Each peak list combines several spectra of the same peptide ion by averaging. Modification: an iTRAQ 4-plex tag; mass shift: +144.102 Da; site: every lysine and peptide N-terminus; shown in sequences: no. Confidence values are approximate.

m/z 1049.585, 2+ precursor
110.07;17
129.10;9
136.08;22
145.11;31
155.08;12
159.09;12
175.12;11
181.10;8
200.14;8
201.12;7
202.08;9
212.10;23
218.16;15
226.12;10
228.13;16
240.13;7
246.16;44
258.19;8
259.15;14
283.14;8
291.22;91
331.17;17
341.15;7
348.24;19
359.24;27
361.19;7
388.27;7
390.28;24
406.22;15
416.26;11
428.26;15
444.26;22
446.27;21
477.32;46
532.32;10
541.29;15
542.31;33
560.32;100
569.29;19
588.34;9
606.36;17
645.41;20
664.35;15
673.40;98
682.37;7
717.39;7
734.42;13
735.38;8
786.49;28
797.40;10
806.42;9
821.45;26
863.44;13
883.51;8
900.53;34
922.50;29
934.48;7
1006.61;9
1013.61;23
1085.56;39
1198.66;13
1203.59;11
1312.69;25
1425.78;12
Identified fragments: {"136.08": "imm(Y)", "145.11": "tag ion", "200.14": "internal NL-CO", "201.12": "internal IS", "202.08": "internal SN", "218.16": "a1", "228.13": "internal NL", "246.16": "b1", "291.22": "y1", "359.24": "b2", "390.28": "y2", "428.26": "b3-H2O", "446.27": "b3", "477.32": "y3", "532.32": "a4", "542.31": "b4-H2O", "560.32": "b4", "588.34": "y4-H2O", "606.36": "y4", "645.41": "a5", "673.40": "b5", "717.39": "y5-NH3", "734.42": "y5", "786.49": "b6", "821.45": "y6", "883.51": "b7-NH3", "900.53": "b7", "922.50": "y7", "1013.61": "b8", "1085.56": "y8", "1198.66": "y9", "1312.69": "y10", "1425.78": "y11"}
Call: TISNLLNIYTSQESVK, high
Calculated monoisotopic mass: 2097.1561 Da | Backbone bonds with an ion: 15 of 15 | Residues whose order the peaks leave open: none

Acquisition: Species: Plasmodium falciparum. Fragmentation used: HCD.